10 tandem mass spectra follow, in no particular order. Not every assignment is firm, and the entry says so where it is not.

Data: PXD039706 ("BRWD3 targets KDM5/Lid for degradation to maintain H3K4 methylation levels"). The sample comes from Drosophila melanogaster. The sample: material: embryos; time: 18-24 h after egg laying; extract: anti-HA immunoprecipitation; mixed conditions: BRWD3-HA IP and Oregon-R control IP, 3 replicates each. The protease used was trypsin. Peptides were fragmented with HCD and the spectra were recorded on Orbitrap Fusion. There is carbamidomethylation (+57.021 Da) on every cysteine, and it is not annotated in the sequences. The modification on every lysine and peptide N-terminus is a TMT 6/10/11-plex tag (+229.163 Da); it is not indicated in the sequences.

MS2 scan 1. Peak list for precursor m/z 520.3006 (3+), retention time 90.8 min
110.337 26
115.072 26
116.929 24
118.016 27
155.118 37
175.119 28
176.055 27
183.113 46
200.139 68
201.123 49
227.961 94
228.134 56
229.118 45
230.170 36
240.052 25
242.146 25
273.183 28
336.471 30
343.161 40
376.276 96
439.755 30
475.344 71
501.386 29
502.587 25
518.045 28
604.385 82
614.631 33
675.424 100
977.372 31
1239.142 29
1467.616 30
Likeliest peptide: no reliable match
Observed mass: 1557.880 Da

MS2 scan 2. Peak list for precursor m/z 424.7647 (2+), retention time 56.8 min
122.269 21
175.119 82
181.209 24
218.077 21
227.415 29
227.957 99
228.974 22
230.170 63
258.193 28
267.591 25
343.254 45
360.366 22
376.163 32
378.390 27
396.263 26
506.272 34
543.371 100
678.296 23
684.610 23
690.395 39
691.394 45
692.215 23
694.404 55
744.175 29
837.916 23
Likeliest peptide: unknown
Observed mass: 847.515 Da

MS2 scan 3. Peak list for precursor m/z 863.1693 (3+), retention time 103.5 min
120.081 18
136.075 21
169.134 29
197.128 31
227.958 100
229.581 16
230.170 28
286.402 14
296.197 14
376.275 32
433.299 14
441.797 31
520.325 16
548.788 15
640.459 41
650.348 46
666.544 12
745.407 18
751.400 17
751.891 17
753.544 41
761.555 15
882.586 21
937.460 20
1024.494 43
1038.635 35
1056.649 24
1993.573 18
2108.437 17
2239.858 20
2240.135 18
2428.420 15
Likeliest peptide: ILALIESSPVVVISGETGCGK
Conf.: fairly confident, 90%
Modified residues: only the fixed ones
Intensity explained: 53%
From protein: Putative ATP-dependent RNA helicase DHX57 (Dmel\CG1582, Q9VZ55)
Observed mass: 2586.486 Da
Peak labels:
650.348	y4+
1024.494	y8+
753.544	b5+
640.459	b4+
1038.635	b8-H2O+
376.275	y1+
197.128	internal-PV
169.134	internal-PV-CO
230.170	cleaved tag
1056.649	b8+
882.586	b6+
937.460	y7+
751.400	y5+
433.299	y2+
296.197	internal-PVV

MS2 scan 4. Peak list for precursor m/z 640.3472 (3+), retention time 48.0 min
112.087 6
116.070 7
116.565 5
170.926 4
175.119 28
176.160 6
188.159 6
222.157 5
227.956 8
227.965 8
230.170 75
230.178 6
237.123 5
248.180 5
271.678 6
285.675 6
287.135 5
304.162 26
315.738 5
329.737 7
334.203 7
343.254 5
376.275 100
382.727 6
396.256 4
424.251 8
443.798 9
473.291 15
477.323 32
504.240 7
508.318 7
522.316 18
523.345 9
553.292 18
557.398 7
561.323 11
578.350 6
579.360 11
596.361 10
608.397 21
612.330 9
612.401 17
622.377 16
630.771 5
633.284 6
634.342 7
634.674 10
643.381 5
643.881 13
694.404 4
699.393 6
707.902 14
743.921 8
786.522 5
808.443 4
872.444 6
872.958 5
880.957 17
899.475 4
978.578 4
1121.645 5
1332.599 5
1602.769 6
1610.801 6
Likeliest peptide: KAQQELEEAEER picked at isotope +1
Conf.: leaning, 80%
Competing matches: anything else (doubtful, 20%)
Observed mass: 1918.020 Da (M+1 peak)
Peak labels:
230.170	cleaved tag
175.119	y1+
304.162	y2+
522.316	b5++
707.902	b8++
643.881	b7++ isotope
634.674	precursor-NH3+++ isotope
504.240	y4+
634.342	precursor-NH3+++
329.737	b2++
699.393	b8-NH3++
112.087	immonium R-NH3
633.284	y5+
287.135	y2-NH3+
643.381	b7++
786.522	b3+

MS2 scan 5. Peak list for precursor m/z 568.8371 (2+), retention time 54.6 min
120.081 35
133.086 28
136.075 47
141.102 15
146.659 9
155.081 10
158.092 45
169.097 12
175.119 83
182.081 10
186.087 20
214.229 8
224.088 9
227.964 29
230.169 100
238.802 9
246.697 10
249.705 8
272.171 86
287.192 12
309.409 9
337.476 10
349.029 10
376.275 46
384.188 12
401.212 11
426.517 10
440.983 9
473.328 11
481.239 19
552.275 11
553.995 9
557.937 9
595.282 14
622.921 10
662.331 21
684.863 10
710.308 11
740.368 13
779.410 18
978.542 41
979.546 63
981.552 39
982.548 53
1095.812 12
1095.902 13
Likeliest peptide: no reliable match
Observed mass: 1135.660 Da

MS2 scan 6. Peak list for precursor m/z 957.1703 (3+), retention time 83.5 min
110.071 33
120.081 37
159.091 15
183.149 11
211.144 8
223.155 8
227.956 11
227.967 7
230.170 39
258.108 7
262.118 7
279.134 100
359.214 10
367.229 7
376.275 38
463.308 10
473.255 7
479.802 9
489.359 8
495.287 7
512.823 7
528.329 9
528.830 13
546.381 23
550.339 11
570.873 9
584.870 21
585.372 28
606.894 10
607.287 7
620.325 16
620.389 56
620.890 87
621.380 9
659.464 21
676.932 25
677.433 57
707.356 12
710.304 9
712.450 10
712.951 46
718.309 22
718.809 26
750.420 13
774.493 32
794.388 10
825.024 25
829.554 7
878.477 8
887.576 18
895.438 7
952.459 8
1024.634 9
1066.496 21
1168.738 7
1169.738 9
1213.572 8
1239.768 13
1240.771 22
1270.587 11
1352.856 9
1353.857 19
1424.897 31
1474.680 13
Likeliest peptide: unassigned
Observed mass: 2868.489 Da

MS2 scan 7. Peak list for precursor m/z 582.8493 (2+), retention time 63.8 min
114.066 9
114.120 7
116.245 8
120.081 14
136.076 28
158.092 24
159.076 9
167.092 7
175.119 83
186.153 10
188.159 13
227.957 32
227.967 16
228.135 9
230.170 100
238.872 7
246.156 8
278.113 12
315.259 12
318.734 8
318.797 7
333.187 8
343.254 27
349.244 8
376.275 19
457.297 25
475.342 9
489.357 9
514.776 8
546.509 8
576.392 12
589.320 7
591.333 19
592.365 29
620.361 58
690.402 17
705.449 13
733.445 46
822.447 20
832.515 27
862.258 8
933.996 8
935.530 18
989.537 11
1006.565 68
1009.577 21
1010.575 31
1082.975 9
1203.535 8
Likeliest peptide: none found
Observed mass: 1163.684 Da

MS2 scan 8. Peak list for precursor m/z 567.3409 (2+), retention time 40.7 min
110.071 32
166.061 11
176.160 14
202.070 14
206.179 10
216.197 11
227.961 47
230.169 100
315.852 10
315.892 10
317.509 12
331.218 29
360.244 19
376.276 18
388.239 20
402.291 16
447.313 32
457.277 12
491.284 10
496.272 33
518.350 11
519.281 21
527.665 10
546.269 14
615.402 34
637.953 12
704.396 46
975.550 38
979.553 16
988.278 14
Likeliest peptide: GTMPAAK
Conf.: fairly confident, 85%
Competing matches: anything else (doubtful, 15%)
Modified residues: only the fixed ones
Intensity explained: 39%
From protein: ATP-dependent DNA helicase PIF1 (Pif1, Q9VQR3)
Observed mass: 1132.667 Da
Peak labels:
230.169	cleaved tag
615.402	y4+
447.313	y2+
519.281	b3+
388.239	b2+
360.244	a2+
376.276	y1+
518.350	y3+
491.284	a3+

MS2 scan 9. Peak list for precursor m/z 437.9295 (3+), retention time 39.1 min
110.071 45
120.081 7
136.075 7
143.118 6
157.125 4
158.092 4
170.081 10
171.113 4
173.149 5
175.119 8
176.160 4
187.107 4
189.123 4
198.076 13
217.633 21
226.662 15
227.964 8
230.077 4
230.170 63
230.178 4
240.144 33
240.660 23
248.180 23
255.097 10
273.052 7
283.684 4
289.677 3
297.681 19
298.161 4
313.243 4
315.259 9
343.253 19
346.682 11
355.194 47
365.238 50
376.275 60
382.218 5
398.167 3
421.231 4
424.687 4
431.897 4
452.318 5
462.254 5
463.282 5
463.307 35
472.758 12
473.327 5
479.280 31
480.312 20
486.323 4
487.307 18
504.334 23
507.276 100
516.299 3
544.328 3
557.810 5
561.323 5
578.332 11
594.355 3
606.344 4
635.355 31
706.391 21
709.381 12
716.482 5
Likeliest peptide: IHNDVQK
Conf.: leaning, 80%
Competing matches: anything else (doubtful, 20%)
Observed mass: 1310.767 Da
Peak labels:
230.170	cleaved tag
376.275	y1+
355.194	b4++
110.071	immonium H
240.660	b2++
504.334	y2+
480.312	b2+
343.253	b1+
297.681	b3++
487.307	y2-NH3+
709.381	b4+
346.682	b4-NH3++
315.259	a1+
452.318	a2+
486.323	y2-H2O+
594.355	b3+

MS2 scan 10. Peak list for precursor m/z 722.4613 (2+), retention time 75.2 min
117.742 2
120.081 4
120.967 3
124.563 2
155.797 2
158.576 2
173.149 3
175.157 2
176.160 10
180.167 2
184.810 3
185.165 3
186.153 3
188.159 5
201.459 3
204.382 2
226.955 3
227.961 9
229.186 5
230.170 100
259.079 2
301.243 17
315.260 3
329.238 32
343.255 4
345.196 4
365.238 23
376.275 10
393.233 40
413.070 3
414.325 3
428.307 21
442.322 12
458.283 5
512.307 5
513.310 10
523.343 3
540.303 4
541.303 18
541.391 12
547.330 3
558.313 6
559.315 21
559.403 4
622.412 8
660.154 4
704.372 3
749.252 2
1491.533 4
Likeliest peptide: no confident match
Observed mass: 1442.908 Da